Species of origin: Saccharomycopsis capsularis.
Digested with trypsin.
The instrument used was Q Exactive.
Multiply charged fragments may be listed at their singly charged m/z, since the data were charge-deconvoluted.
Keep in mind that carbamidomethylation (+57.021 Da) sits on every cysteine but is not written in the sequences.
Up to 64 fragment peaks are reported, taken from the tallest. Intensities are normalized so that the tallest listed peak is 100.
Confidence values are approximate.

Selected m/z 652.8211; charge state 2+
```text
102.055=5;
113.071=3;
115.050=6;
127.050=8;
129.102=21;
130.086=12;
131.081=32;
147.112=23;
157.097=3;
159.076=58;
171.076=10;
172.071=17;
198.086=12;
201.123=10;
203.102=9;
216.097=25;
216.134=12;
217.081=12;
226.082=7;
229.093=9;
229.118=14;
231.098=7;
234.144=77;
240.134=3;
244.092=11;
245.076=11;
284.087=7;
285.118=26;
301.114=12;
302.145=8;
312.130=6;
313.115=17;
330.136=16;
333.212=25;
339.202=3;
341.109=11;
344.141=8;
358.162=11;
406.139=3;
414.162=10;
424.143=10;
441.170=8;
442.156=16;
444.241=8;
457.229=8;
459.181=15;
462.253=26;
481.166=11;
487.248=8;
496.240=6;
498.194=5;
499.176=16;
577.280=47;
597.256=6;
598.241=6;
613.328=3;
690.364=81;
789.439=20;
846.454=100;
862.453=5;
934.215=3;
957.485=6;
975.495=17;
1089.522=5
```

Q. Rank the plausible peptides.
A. LDDDRIIDDSK
Match confidence: 0.95

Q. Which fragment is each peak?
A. [(147.112, "y1"), (234.144, "y2"), (577.280, "y5"), (690.364, "y6"), (846.454, "y7"), (229.118, "b2"), (344.141, "b3"), (129.102, "y1-H2O"), (130.086, "y1-NH3"), (216.134, "y2-H2O"), (597.256, "b5-H2O"), (598.241, "b5-NH3"), (201.123, "a2"), (457.229, "internal-IIDD")]

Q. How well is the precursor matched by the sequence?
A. The error is +1.6 ppm, given a calculated m/z of 652.8201.

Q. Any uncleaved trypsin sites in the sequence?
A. 1 in total, after R5.

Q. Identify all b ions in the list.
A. b2 and b3.